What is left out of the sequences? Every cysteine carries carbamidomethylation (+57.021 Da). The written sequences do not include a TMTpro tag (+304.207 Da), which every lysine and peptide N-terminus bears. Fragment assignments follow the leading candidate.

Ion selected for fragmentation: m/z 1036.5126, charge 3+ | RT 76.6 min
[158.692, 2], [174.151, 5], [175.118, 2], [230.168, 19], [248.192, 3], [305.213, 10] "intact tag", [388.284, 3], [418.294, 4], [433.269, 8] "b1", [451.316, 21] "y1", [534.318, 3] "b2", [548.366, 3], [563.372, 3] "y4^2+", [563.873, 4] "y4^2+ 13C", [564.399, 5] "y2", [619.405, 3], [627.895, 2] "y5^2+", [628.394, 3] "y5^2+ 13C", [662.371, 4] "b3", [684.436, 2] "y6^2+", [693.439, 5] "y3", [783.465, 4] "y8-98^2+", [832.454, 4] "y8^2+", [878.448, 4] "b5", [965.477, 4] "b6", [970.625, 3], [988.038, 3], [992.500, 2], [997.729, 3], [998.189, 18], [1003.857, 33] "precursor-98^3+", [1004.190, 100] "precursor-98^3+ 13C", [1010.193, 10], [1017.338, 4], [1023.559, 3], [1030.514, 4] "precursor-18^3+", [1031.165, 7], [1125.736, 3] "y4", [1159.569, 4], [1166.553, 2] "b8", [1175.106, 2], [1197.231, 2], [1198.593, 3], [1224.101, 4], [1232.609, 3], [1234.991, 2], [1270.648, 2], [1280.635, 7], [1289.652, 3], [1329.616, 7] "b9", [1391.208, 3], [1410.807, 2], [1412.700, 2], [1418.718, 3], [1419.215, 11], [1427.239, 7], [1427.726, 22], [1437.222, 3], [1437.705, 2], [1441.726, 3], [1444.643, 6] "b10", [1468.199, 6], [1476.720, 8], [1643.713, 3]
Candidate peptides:
  QTQSESSNYDS(ph)ELEKEIK (near certain, 99%)
PTMs: phosphorylation on S11; Theoretical neutral mass: 3106.5529 Da; Source protein: Transcriptional regulator ATRX (ATRX, P46100); Protein positions: 809-826; Protein's organism: Homo sapiens; Neutral mass: 3106.516 Da; Residues the ladder does not order: S4-E5, S7-N8, S11-E12

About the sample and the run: Organisms in this study: Homo sapiens and Bos taurus. Experimental condition: strain: Expi293; material: cell line tryptic peptides; treatment: pooled quench conditions; extract: phosphopeptide enriched (Zr IMAC); pooled channels: Tris, hydroxylamine, methylamine quench. Enzyme used for proteolysis: trypsin. Acquisition details: instrument Orbitrap Ascend, fragmentation HCD.